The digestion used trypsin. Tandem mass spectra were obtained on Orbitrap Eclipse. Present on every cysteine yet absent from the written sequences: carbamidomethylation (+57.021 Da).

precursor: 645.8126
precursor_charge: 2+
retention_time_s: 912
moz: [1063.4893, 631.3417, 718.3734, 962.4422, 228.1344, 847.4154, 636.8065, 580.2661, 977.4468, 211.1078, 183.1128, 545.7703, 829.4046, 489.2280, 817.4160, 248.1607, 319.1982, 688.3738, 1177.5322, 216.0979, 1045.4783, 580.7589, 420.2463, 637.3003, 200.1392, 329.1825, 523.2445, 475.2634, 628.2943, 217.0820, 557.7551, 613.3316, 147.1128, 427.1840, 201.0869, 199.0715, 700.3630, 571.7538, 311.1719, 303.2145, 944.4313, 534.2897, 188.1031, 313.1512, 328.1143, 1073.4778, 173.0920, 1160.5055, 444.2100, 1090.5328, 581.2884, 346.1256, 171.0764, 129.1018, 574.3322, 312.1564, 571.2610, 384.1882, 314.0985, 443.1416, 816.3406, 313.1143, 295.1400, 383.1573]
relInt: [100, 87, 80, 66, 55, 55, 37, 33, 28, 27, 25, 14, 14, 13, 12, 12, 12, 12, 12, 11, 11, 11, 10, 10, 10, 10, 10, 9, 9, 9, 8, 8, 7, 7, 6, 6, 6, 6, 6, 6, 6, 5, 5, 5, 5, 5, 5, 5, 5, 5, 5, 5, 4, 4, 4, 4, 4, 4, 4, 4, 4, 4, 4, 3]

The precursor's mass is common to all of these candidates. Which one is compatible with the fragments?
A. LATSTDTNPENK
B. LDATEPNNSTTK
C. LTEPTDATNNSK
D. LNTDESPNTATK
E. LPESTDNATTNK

Choose D, LNTDESPNTATK. The matched b and y ions number 2 for A, 3 for B, 3 for C, 14 for D and 3 for E.

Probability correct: 99%
Fragment matches:
129.1018 → y1-H2O
147.1128 → y1
173.0920 → int. TA
188.1031 → int. NT-CO
199.0715 → int. TD-H2O
200.1392 → a2
211.1078 → b2-NH3
216.0979 → int. NT
217.0820 → int. TD
228.1344 → b2
248.1607 → y2
295.1400 → int. PNT-H2O
311.1719 → b3-H2O
312.1564 → b3-NH3
313.1512 → int. PNT
319.1982 → y3
328.1143 → int. TDE-H2O
329.1825 → b3
346.1256 → int. TDE
384.1882 → int. PNTA
420.2463 → y4
427.1840 → b4-NH3
444.2100 → b4
523.2445 → y10-H2O++
534.2897 → y5
580.2661 → y11-H2O++
580.7589 → y11-NH3++
613.3316 → y6-H2O
631.3417 → y6
636.8065 → parent-H2O++
637.3003 → parent-NH3++
700.3630 → y7-H2O
718.3734 → y7
829.4046 → y8-H2O
847.4154 → y8
944.4313 → y9-H2O
962.4422 → y9
1045.4783 → y10-H2O
1063.4893 → y10
1160.5055 → y11-NH3
1177.5322 → y11